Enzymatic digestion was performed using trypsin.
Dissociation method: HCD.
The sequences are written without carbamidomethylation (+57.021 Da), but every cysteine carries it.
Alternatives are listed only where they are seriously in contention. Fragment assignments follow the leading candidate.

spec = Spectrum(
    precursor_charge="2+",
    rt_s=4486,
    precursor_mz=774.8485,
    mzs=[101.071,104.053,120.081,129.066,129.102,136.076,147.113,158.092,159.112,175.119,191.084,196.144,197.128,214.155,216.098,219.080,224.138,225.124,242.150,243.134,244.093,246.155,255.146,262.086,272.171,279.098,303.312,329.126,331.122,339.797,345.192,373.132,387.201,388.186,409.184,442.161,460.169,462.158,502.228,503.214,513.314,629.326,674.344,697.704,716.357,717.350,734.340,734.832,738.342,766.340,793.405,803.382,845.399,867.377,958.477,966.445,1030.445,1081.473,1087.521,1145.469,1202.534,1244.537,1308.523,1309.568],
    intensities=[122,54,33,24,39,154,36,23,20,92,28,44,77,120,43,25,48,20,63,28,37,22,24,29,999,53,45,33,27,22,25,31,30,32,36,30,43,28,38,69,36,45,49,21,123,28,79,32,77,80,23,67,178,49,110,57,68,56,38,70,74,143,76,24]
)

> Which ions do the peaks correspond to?
y1 = 175.12 | y2 = 272.17 | y3 = 387.20 | y5 = 629.33 | y6 = 716.36 | y7 = 845.40 | y8 = 958.48 | y9 = 1087.52 | b2 = 219.08 | b4 = 462.16 | y1-NH3 = 158.09 | y2-NH3 = 255.15 | b3-H2O = 329.13 | b10-NH3 = 1145.47 | a2 = 191.08 | precursor-NH3(2+) = 766.34 | int(SQ) = 216.10 | int(EI-H2O) = 225.12 | int(EI) = 243.13 | int(QD) = 244.09 | int(SQD) = 331.12 | int(QDE) = 373.13 | int(SQDE) = 460.17 | immonium Q = 101.07 | immonium M = 104.05

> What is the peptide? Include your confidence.
MSQDEIESIEDPR (0.99)

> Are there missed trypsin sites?
Count: 0.

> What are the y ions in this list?
y1, y2, y3, y5, y6, y7, y8 and y9.

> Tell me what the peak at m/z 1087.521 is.
The peak at m/z 1087.521 comes from y9, that is, the last 9 residues (EIESIEDPR), charge 1+.